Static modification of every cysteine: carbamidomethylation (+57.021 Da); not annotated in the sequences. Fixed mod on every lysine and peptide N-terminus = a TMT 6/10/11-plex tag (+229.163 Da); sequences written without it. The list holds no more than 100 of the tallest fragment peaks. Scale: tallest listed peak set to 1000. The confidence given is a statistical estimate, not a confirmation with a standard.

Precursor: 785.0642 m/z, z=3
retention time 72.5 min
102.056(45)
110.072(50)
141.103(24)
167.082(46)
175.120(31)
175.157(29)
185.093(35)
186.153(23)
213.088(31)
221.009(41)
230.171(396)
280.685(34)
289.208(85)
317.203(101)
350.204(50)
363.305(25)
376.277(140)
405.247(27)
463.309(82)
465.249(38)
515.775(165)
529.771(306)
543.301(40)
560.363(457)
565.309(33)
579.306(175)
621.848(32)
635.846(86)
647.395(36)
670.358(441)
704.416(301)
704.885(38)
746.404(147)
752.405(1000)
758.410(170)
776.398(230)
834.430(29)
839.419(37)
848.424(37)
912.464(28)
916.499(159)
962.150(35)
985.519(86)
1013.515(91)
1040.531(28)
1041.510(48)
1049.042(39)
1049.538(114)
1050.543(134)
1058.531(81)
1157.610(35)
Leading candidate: SPERTEEVLS(ph)PDGSPSK
P(correct): 99%
Modified residues: phosphorylation on S10
Formula: C91[13C]8H164N23[15N]2O38P
Calculated mass: 2352.1616 Da
Bond coverage: 13 of 16
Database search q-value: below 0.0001
From protein: Gamma-adducin (Add3, Q9QYB5)
Position in protein: 664-680
Order not fixed by the main ion series: P2-E3, T5-E6, P11-D12
Matched peaks: imm. E 102.056 | internal SP-H2O 167.082 | internal SP 185.093 | internal PD 213.088 | tag ion 230.171 | y3++ 280.685 | a1 289.208 | b1 317.203 | b4++ 350.204 | y1 376.277 | y2 463.309 | b6++ 465.249 | b7++ 529.771 | b3 543.301 | y3 560.363 | b8++ 579.306 | b9++ 635.846 | y4 647.395 | b10-H3PO4++ 670.358 | y5 704.416 | precursor-H3PO4+++ 752.405 | b12-H3PO4++ 776.398 | b14-H3PO4++ 848.424 | b6-NH3 912.464 | y7 916.499 | y8-H3PO4 985.519 | b7-H2O 1040.531 | b7-NH3 1041.510 | b7 1058.531 | b8 1157.610

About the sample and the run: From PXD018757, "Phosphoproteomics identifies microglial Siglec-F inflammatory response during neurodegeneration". Sample organism: Mus musculus. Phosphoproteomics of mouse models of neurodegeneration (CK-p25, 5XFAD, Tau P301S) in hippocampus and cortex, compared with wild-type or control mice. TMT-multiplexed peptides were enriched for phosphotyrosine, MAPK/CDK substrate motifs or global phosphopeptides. Experimental condition: method: TMT labelled, phosphopeptide enrichment, LC-MS/MS. The proteins had been digested by trypsin. Acquired with HCD fragmentation.